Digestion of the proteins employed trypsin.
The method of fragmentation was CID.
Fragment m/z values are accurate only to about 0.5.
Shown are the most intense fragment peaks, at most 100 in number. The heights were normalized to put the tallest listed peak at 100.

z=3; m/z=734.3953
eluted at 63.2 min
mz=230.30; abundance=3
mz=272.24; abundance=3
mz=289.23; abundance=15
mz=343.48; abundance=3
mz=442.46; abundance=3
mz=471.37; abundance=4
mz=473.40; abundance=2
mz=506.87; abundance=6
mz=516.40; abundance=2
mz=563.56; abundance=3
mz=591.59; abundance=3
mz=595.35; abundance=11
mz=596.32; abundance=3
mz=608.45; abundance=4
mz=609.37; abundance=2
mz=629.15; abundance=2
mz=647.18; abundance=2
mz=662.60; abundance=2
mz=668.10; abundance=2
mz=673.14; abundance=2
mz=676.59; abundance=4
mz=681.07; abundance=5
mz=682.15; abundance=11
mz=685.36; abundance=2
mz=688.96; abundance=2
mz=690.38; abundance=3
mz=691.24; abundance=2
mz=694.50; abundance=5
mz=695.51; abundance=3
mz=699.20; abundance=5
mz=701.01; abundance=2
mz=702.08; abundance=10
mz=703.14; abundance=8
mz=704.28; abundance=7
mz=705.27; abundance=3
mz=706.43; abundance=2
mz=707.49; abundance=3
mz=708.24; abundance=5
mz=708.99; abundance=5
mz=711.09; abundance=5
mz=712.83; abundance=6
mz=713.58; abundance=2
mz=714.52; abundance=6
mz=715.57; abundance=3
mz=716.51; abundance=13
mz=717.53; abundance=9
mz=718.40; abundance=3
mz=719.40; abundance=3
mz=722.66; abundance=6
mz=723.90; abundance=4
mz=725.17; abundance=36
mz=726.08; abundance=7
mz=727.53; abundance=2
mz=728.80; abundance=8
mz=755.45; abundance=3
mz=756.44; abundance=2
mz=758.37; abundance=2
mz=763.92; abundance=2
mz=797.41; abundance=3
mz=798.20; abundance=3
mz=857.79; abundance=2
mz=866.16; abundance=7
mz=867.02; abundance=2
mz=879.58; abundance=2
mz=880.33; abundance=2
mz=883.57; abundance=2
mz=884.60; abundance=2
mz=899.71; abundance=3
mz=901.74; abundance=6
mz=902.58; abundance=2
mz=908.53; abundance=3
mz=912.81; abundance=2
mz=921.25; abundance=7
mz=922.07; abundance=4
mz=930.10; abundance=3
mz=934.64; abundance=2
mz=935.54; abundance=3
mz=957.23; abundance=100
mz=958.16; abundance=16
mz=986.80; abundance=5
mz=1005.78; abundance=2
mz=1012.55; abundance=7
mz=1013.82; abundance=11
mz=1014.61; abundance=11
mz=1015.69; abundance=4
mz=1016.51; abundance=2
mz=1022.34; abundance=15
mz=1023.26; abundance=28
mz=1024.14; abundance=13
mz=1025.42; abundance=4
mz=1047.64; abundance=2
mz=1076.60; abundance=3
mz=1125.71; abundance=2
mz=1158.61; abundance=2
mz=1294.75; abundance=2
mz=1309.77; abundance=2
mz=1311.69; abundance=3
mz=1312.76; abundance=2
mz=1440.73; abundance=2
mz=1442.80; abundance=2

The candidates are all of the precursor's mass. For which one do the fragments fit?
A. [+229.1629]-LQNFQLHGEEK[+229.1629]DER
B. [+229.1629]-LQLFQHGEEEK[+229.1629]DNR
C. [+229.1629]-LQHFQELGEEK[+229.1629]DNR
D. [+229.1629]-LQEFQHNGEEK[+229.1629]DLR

Answer: C

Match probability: 99%
Explained peaks:
  289.23 y2
  471.37 b2
  563.56 b7(2+)
  595.35 y8(2+)
  608.45 b3
  609.37 b3 iso1
  728.80 parent-H2O(3+)
  755.45 b4
  756.44 b4 iso1
  797.41 y11(2+)
  866.16 y12(2+)
  899.71 b11(2+)
  930.10 y13(2+)
  957.23 b12(2+)
  1012.55 b6
  1013.82 b13(2+)
  1076.60 y7
  1125.71 b7
  1311.69 b9
  1312.76 b9 iso1
  1440.73 b10